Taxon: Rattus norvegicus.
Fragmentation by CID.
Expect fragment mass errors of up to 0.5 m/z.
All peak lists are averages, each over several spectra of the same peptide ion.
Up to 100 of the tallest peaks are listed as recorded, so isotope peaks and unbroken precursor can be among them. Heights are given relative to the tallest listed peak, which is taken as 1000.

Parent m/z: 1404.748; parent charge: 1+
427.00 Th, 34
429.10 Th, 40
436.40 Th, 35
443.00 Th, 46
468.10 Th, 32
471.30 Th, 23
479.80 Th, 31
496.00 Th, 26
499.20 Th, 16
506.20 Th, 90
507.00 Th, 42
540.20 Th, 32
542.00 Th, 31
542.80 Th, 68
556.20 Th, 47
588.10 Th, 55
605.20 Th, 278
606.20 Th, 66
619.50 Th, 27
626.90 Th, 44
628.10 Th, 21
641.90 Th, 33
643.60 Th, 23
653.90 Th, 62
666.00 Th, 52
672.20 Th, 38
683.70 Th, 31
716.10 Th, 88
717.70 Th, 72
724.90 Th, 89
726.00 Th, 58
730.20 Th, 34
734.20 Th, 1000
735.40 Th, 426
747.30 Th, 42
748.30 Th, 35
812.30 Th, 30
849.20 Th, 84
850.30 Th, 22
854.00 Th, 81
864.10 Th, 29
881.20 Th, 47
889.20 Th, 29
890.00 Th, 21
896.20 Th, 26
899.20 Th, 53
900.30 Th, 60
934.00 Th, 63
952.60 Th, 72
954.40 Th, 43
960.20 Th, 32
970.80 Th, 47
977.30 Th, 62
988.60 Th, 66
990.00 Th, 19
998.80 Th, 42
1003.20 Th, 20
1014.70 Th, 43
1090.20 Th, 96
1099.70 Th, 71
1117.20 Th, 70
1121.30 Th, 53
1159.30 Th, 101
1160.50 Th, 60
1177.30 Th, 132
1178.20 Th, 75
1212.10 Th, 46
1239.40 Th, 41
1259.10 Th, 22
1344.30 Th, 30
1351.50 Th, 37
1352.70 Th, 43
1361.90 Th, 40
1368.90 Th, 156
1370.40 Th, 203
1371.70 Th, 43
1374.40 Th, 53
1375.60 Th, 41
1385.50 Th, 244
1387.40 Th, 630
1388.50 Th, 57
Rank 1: VQSLQDEVAFLR (99%)
Elemental formula: C62H101N17O20 | Matched intensity: 42% | Species: Rattus norvegicus
Assigned peaks: 506.20 = y(4); 605.20 = y(5); 606.20 = y(5)+i; 716.10 = y(6)-18; 734.20 = y(6); 849.20 = y(7); 850.30 = y(7)+i; 1090.20 = y(9); 1159.30 = y(10)-18; 1160.50 = y(10)-18+i; 1177.30 = y(10); 1178.20 = y(10)+i; 1387.40 = precursor-17